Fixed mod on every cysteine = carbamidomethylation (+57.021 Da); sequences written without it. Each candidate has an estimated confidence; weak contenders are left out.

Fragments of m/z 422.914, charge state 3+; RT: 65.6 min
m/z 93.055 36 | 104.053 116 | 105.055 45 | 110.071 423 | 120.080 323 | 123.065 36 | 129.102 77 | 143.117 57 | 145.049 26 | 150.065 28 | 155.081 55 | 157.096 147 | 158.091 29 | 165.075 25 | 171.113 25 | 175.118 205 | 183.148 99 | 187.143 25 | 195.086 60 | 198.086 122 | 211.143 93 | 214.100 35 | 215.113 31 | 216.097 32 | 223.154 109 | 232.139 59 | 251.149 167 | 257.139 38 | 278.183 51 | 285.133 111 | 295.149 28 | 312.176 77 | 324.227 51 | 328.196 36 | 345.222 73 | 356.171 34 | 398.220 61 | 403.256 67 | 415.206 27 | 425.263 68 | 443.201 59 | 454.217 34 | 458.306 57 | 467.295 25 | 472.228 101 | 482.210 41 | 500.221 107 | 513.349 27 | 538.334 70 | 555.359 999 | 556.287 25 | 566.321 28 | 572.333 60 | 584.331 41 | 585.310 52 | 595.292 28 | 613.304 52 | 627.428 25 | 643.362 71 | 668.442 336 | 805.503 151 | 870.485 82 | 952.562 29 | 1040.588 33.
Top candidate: VGSAFHLPLLGR
Estimated confidence: near certain, 99%
Competing matches: n/a
Formula: C59H95N17O14; Backbone bonds with an ion: 10 of 11; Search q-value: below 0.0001; Protein: DUF4261 domain-containing protein (NITMOv2_4327, A0A0K2GIA8); Protein positions: 214-225; Species: Nitrospira moscoviensis; Measured neutral mass: 1265.720 Da; Residues the ladder does not order: S3-A4
Interpreted peaks: 175.118 y1 +R, 232.139 y2 +G, 345.222 y3 +L, 458.306 y4 +L, 555.359 y5 +P, 278.183 y5^2+, 668.442 y6 +L, 805.503 y7 +H, 403.256 y7^2+, 952.562 y8 +F, 584.331 y11^2+ +GSA, 157.096 b2 +VG, 158.091 y1-NH3, 215.113 y2-NH3, 328.196 y3-NH3, 538.334 y5-NH3, 129.102 a2, 143.117 internal-LG-CO, 171.113 internal-LG, 183.148 internal-LP-CO, 198.086 internal-GSA-H2O, 211.143 internal-LP, 216.097 internal-GSA, 223.154 internal-HL-CO, 251.149 internal-HL, 257.139 internal-FH-CO, 285.133 internal-FH, 324.227 internal-LPL, 356.171 internal-AFH, 398.220 internal-FHL, 443.201 internal-SAFH, 110.071 H immonium, 120.080 F immonium

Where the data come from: The sample derives from Nitrospira moscoviensis. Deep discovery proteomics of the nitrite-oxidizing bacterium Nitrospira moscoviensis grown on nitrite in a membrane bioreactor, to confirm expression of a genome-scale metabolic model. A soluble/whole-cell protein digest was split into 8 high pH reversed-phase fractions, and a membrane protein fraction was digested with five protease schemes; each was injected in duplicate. Experimental condition: run type: fraction series; strain: M-1; genome: NZ_CP011801.1; material: cells; medium: NOB mineral salts medium with nitrite; setting: membrane bioreactor, steady state; extract: soluble protein fraction, high pH reversed-phase fractionated; fraction: high pH fraction 8. The proteins were cleaved with trypsin. Spectrometer: Q Exactive.